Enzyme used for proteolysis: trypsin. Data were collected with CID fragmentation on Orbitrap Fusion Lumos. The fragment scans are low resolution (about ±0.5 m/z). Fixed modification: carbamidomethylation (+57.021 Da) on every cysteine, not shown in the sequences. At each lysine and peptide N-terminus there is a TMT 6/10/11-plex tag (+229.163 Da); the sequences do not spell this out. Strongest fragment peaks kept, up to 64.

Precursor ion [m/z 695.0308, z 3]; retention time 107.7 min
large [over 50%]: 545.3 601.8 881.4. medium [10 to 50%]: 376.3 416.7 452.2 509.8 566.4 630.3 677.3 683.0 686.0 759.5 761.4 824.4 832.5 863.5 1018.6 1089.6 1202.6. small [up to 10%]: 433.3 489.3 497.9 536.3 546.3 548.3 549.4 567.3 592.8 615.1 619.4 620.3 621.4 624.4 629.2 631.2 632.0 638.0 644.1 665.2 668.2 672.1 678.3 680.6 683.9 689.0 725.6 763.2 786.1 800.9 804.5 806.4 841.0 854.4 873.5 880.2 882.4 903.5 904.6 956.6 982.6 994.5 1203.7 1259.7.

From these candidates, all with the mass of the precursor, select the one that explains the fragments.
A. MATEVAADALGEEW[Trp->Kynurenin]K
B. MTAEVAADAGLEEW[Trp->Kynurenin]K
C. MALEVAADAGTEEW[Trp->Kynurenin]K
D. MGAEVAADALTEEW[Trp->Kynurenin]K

Answer: A, MATEVAADALGEEW[Trp->Kynurenin]K.

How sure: 90%
Explained peaks:
376.3: y1
416.7: b6++
452.2: b7++
509.8: b8++
536.3: b9-H2O++
545.3: b9++
548.3: y2-H2O
566.4: y2
567.3: y2 isotope
601.8: b10++
630.3: b11++
686.0: b12-H2O++
689.0: prec-H2O+++
759.5: b13++
761.4: b5
804.5: a6
806.4: y4-H2O
824.4: y4
832.5: b6
854.4: b14++
863.5: y5-H2O
881.4: y5
882.4: y5 isotope
903.5: b7
904.6: b7 isotope
994.5: y6
1018.6: b8
1089.6: b9
1202.6: b10
1203.7: b10 isotope
1259.7: b11